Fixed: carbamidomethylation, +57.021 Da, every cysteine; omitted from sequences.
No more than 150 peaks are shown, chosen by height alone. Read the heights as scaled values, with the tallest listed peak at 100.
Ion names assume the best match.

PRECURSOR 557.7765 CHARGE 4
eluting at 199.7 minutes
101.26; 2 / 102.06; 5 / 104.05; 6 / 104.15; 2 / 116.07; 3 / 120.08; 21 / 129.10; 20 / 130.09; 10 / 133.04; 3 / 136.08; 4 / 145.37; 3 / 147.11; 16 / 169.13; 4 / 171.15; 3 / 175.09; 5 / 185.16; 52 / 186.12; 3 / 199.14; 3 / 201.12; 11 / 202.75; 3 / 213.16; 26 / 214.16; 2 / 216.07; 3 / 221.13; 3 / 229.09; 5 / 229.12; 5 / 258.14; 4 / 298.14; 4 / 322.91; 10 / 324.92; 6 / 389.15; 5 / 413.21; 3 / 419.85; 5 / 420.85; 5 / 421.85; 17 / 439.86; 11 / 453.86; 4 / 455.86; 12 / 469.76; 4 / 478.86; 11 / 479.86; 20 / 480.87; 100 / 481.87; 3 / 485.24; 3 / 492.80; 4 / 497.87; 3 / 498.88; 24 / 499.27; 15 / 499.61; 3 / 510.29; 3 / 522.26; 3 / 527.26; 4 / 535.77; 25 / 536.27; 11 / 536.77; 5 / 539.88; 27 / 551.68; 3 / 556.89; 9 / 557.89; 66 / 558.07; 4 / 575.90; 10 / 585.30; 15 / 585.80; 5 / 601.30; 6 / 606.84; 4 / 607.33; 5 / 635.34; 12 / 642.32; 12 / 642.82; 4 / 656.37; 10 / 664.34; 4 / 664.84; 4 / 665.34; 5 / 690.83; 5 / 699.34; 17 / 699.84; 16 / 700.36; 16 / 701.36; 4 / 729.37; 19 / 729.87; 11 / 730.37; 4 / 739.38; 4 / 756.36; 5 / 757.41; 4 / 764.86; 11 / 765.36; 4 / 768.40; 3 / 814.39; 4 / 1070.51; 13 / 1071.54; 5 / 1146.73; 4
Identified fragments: 147.11 = y1 +K, 485.24 = y7 2+, 1070.51 = y8 +T, 535.77 = y8 2+, 585.30 = y9 2+ +V, 642.32 = y10 2+ +N, 699.34 = y11 2+ +N, 764.86 = y12 2+ +M, 814.39 = y13 2+ +V, 213.16 = b2 +LV, 601.30 = b5 +VEC, 700.36 = b6 +V, 129.10 = y1-H2O, 130.09 = y1-NH3, 258.14 = y2-H2O, 527.26 = y8-NH3 2+, 690.83 = y11-NH3 2+, 756.36 = y12-NH3 2+, 185.16 = a2, 389.15 = int. VEC, 102.06 = E immonium, 104.05 = M immonium, 133.04 = C(cam) immonium, 136.08 = Y immonium, 214.16 = b2 isotope, 536.27 = y8 2+ isotope, 536.77 = y8 2+ 2nd isotope, 585.80 = y9 2+ isotope, 642.82 = y10 2+ isotope, 699.84 = y11 2+ isotope, 701.36 = b6 isotope, 765.36 = y12 2+ isotope
Likeliest peptide: LVVECVMNNVTCTRIYEK [near certain, 99%]
Intensity explained: 37%

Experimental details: Sample organism: Homo sapiens. The sample: material: colorectal tissue, microdissected cells (FFPE); clinical group: normal mucosa. Proteolysis: trypsin. Fragmentation type: HCD.